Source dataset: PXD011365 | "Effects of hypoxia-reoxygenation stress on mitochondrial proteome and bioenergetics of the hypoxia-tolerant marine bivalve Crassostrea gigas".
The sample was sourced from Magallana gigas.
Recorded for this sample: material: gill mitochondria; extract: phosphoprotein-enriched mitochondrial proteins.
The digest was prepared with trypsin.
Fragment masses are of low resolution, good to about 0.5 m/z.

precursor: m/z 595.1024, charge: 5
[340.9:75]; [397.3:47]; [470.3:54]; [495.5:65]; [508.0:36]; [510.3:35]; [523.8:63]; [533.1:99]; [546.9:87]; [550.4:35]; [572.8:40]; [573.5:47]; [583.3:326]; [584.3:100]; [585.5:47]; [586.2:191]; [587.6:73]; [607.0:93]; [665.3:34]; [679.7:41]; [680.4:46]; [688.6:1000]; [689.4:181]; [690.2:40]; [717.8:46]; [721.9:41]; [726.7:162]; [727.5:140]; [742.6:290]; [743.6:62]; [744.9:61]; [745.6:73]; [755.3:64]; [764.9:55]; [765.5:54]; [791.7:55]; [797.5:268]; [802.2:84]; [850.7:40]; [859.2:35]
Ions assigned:
470.3  b4
546.9  b10 2+
583.3  b5
584.3  b5 iso1
607.0  y10 2+
680.4  b6
688.6  y11 2+
742.6  b13 2+
744.9  y12 2+
797.5  y20 3+
802.2  y13 2+
859.2  y14 2+
First choice: KDPEIPLGELYNNIYIHPDPDYTVR
Estimated confidence: 0.99
PTMs: none
Formula: C136H203N33O42
Theoretical neutral mass: 2970.4763 Da
Bond coverage: 9 of 24